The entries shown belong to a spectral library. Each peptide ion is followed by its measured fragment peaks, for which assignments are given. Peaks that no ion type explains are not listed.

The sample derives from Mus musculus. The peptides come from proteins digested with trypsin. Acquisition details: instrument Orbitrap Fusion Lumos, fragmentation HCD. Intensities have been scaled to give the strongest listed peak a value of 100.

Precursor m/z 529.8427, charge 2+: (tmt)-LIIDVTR
158.0925;7 (y1-NH3+), 173.1287;1 (int. VT-CO), 175.1191;28 (y1+), 199.1807;1 (int. II-CO)
201.1236;2 (int. VT), 227.1756;2 (int. II), 229.1185;2 (int. ID), 230.1704;25 (intact tag)
259.1404;12 (y2-NH3+), 276.1671;4 (y2+), 315.2599;11 (a1+), 316.1508;1 (int. DVT)
342.2029;4 (int. IID), 343.2548;22 (b1+), 357.2253;2 (y3-H2O+), 358.2092;3 (y3-NH3+)
375.2357;49 (y3+), 428.3441;4 (a2+), 456.3391;25 (b2+), 473.2361;3 (y4-NH3+)
490.2628;4 (y4+), 520.8380;3 (p-H2O++), 541.4284;2 (a3+), 569.4233;13 (b3+)
586.3205;1 (y5-NH3+), 603.3472;8 (y5+), 684.4500;100 (b4+), 716.4310;19 (y6+)
755.5239;3 (a5+), 783.5186;15 (b5+), 856.5709;1 (a6+), 866.5552;2 (b6-H2O+)
884.5674;3 (b6+)
Assignment confidence: 0.99